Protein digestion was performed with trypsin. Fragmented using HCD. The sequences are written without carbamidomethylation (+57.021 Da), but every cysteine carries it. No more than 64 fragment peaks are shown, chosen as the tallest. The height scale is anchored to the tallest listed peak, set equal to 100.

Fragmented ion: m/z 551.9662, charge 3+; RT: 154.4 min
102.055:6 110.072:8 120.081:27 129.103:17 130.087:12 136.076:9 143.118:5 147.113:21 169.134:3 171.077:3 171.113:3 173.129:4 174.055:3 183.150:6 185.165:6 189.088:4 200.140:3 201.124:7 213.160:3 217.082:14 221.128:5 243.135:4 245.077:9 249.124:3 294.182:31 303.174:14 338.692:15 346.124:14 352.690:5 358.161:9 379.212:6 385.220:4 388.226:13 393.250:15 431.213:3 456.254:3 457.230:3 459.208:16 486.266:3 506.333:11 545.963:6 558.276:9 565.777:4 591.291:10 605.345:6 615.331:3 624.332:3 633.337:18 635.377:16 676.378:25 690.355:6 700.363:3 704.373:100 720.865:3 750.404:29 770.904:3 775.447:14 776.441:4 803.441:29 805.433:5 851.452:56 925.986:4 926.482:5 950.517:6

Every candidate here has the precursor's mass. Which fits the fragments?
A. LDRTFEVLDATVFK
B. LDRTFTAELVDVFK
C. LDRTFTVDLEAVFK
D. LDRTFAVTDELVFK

LDRTFAVTDELVFK, candidate D. The matched b and y ions number 7 for A, 8 for B, 7 for C and 15 for D.

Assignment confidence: high
Assignments: 704.373 is b6 | 851.452 is y7 | 294.182 is y2 | 750.404 is y6 | 803.441 is b7 | 120.081 is immonium F | 676.378 is a6 | 147.113 is y1 | 633.337 is b5 | 129.103 is y1-18 | 459.208 is internal TDEL | 635.377 is y5 | 393.250 is y3 | 217.082 is internal TD | 346.124 is internal TDE | 775.447 is a7 | 130.087 is y1-17 | 506.333 is y4 | 245.077 is internal DE | 358.161 is internal DEL | 201.124 is a2 | 185.165 is internal LV-28 | 950.517 is y8 | 605.345 is a5 | 545.963 is precursor-18^3 | 102.055 is immonium E | 352.690 is b6^2 | 143.118 is internal AV-28 | 221.128 is internal TF-28 | 243.135 is internal EL | 565.777 is b10-18^2 | 189.088 is internal TD-28 | 385.220 is b3 | 457.230 is internal DELV | 615.331 is b5-18 | 770.904 is y13^2 | 171.113 is internal AV | 249.124 is internal TF | 213.160 is internal LV | 486.266 is b4